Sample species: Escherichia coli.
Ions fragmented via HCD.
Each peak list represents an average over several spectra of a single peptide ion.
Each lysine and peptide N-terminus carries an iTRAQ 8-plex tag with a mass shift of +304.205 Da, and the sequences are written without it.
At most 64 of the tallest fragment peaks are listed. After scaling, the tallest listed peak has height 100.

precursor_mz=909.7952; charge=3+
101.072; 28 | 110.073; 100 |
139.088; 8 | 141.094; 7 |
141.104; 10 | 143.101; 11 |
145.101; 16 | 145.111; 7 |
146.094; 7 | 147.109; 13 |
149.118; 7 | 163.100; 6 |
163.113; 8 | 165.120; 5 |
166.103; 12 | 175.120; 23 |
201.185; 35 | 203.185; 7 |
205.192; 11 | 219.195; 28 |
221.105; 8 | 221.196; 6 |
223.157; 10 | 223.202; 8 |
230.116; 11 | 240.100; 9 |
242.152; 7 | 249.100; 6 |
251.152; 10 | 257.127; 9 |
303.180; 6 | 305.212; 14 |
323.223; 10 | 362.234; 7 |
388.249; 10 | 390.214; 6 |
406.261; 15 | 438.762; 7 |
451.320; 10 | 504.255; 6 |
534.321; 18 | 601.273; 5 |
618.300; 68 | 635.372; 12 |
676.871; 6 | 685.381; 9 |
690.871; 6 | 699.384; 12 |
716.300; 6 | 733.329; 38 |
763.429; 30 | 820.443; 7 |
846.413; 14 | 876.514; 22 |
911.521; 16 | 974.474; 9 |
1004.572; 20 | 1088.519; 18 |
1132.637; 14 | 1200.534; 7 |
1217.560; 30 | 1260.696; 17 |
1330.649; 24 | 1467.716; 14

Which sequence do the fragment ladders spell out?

The precursor's neutral mass is 2726.364 Da, given m/z 909.7952 and charge 3+.

From the C-terminus, the y series, with water plus one proton (19.018) as its origin:
y1 175.120: +156.102 = R
y2 303.180: +128.060 = Q
y3 390.214: +87.034 = S
y4 504.255: +114.041 = N
y5 618.300: +114.045 = N
y6 733.329: +115.029 = a gap consistent with D
y7 846.413: +113.084 = L/I
y8 974.474: +128.061 = Q
y9 1088.519: +114.045 = N
y10 1217.560: +129.041 = E
y11 1330.649: +113.089 = L/I
y12 1467.716: +137.067 = H
The gap from the last y ion to the whole peptide (MH+) is 1259.66, which corresponds to an open gap

b ladder (N-terminus first), start = proton (1.007):
b1 406.261: +405.254 = T with the terminal +304.21
b2 534.321: +128.060 = Q
b3 635.372: +101.051 = T
b4 763.429: +128.057 = Q
b5 876.514: +113.085 = L/I
b6 1004.572: +128.058 = Q
b7 1132.637: +128.065 = Q
b8 1260.696: +128.059 = Q

Putting the steps together: TQTQLQQQHLENQL(115.029 Da)NNSQR. This is not a full sequence. Each L may be isoleucine.

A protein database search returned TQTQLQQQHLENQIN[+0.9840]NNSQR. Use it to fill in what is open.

N[+0.9840] accounts for the 115.029 gap (calc. 115.027).
Whole peptide: calculated 2726.364 Da, measured 2726.364.

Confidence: 98%
Interpreted peaks:
m/z 101.072: immonium Q
m/z 110.073: immonium H
m/z 175.120: y1
m/z 223.157: int HL-CO
m/z 230.116: int QT
m/z 242.152: int QL
m/z 251.152: int HL
m/z 257.127: int QQ
m/z 303.180: y2
m/z 305.212: whole tag
m/z 390.214: y3
m/z 406.261: b1
m/z 504.255: y4
m/z 534.321: b2
m/z 601.273: y5-NH3
m/z 618.300: y5
m/z 635.372: b3
m/z 690.871: b9-NH3++
m/z 699.384: b9++
m/z 716.300: y6-NH3
m/z 733.329: y6
m/z 763.429: b4
m/z 820.443: b11++
m/z 846.413: y7
m/z 876.514: b5
m/z 974.474: y8
m/z 1004.572: b6
m/z 1088.519: y9
m/z 1132.637: b7
m/z 1200.534: y10-NH3
m/z 1217.560: y10
m/z 1260.696: b8
m/z 1330.649: y11
m/z 1467.716: y12